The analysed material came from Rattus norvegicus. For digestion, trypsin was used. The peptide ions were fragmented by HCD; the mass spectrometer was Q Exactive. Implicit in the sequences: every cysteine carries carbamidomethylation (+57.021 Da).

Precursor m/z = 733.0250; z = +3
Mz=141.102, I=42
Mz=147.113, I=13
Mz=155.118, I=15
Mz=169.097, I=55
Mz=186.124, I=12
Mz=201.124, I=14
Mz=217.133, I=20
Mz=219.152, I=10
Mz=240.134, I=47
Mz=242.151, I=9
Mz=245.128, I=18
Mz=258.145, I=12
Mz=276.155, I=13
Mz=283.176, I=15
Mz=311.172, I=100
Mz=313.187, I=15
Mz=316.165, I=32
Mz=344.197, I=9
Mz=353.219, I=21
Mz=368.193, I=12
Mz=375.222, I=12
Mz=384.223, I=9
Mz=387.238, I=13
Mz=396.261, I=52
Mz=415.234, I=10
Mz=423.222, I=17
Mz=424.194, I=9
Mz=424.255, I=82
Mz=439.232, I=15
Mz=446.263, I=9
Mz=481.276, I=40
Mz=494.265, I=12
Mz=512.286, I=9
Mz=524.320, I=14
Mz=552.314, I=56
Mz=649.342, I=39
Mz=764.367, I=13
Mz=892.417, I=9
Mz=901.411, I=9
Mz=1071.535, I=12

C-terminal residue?
K (lysine).

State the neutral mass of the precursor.
2196.053 Da, from (m/z − 1.00728) × 3.

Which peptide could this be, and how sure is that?
APFVCSVVHEGLHN[+0.9840]HHVEK, 0.98

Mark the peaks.
141.102 a2; 147.113 y1; 169.097 b2; 258.145 y2-H2O; 276.155 y2; 316.165 b3; 344.197 internal PFV; 375.222 y3; 387.238 a4; 415.234 b4; 512.286 y4; 649.342 y5; 764.367 y6; 1071.535 y9

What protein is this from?
Ig gamma-2B chain C region (Igh-1a, P20761), residues 307 to 325; number of other genes with the same peptide: 2.

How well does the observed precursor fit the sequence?
Against the calculated m/z of 733.0251, the error is -0.1 ppm.